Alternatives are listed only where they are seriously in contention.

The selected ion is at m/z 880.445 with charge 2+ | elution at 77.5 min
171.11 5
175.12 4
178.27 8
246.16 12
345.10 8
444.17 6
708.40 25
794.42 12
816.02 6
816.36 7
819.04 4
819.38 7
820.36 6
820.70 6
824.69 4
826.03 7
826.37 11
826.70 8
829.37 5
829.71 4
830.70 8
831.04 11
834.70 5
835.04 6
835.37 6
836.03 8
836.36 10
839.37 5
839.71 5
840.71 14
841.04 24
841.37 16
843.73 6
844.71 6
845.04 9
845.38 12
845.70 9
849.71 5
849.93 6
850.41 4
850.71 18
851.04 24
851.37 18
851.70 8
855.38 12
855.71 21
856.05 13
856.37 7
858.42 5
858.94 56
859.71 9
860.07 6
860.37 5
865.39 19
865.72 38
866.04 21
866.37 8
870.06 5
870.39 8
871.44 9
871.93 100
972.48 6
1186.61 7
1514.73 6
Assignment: [Carbamyl]-EGDVLTLLESEREAR
Certainty: 40%
Interpreted peaks: 175.12 y1; 246.16 y2; 345.10 b3; 444.17 b4; 708.40 y12++; 794.42 y14++; 858.42 y7-H2O; 871.44 precursor-H2O++; 871.93 precursor-NH3++; 972.48 y8-NH3; 1186.61 y10-NH3; 1514.73 b13

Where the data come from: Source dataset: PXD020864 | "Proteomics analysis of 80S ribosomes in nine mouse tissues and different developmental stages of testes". The biological source of the sample is Mus musculus. Sample details: material: kidney; time: adult; extract: 80S ribosome (monosome) proteins. Protein digestion was performed with trypsin. Fragmentation: HCD; instrument: Orbitrap Fusion Lumos.